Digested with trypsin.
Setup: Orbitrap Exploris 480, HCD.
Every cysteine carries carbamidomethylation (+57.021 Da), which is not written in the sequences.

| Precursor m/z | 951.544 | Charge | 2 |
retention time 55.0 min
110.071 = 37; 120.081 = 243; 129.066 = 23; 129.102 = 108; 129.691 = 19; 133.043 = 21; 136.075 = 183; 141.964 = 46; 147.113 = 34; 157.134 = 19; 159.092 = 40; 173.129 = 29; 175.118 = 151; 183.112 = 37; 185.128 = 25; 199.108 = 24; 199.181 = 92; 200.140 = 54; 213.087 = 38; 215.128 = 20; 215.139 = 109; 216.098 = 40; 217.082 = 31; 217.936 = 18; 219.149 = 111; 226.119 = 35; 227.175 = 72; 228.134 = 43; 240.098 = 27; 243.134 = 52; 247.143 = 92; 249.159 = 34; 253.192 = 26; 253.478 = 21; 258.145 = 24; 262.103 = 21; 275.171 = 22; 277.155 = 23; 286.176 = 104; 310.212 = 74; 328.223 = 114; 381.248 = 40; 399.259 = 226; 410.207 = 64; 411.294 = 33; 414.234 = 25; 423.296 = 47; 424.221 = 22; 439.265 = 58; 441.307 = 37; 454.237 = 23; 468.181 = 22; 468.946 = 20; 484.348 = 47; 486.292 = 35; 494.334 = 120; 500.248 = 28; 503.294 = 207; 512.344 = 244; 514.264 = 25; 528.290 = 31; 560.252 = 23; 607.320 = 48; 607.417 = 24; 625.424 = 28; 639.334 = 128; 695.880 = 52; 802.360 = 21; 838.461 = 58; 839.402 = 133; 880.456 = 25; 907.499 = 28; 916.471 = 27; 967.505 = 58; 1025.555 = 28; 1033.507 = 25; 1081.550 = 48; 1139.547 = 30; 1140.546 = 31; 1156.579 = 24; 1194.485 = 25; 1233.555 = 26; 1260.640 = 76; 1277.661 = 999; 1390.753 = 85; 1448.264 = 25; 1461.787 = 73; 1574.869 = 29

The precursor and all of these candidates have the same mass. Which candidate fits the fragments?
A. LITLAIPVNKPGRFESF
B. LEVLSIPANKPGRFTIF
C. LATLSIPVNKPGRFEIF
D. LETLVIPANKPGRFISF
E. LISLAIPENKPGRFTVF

A
The number of matched b and y ions is 15 for A, 1 for B, 4 for C, 1 for D and 2 for E.

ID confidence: confident
Fragment matches: 120.081 (imm. F); 157.134 (internal LA-CO); 185.128 (internal LA); 199.181 (a2); 215.139 (internal IT); 217.082 (internal ES); 227.175 (b2); 286.176 (internal TLA); 310.212 (b3-H2O); 328.223 (b3); 381.248 (internal AIPV); 399.259 (internal ITLA); 423.296 (b4-H2O); 439.265 (internal PVNK); 441.307 (b4); 484.348 (a5); 494.334 (b5-H2O); 512.344 (b5); 607.417 (b6-H2O); 625.424 (b6); 639.334 (y11++); 695.880 (y12++); 838.461 (y15++); 839.402 (y7); 967.505 (y8); 1081.550 (y9); 1260.640 (y11-NH3); 1277.661 (y11); 1390.753 (y12); 1461.787 (y13); 1574.869 (y14)